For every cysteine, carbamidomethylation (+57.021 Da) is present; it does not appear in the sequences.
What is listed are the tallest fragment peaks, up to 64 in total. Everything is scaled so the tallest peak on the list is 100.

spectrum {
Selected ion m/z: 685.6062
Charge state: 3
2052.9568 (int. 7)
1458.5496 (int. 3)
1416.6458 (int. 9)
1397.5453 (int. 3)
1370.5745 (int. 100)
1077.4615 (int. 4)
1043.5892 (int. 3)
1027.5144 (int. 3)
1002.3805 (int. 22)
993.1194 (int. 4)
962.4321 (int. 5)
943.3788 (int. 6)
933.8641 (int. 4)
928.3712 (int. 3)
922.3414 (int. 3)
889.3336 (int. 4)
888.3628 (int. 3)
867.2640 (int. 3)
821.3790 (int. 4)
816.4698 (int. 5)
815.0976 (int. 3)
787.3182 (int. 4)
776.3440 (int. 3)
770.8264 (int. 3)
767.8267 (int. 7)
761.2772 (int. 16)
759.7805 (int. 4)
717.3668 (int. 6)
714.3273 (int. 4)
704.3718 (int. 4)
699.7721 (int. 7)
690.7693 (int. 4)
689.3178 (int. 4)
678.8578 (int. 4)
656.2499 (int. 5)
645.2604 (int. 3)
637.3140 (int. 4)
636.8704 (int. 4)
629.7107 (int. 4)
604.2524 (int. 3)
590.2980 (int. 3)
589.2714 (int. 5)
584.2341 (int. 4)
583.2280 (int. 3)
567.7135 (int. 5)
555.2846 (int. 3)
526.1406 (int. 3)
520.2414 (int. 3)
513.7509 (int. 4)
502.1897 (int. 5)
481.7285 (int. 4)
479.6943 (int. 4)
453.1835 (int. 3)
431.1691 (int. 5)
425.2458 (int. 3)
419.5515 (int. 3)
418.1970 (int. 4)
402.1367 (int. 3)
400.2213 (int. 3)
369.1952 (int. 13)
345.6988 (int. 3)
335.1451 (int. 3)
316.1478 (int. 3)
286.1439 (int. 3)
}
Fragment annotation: y2 335.1451, y5 761.2772, y8^2+ 584.2341, y10 1397.5453, b6 787.3182, b7 888.3628, y10-17^2+ 690.7693, y13-17^2+ 933.8641
Sequence: GNYWHETCFVCEHCR (0.90)
PTMs: only the fixed ones | Elemental formula: C87H119N27O26S3 | Calculated monoisotopic mass: 2053.7982 Da | Error: -0.7 ppm | Matched intensity: 10% | Bonds covered: 5 of 14 | Source protein: Four and a half LIM domains protein 5 (Fhl5, Q9WTX7) | Position in protein: 120-134

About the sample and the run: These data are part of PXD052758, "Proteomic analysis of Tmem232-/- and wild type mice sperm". The sample comes from Mus musculus. The sample: material: sperm from caudal epididymis; time: 8 weeks old; multiplexed genotypes: Tmem232 knockout and wild type. Digest: trypsin. Acquired on timsTOF Pro. Fragment m/z values are singly charged equivalents where a charge could be assigned, and as recorded otherwise.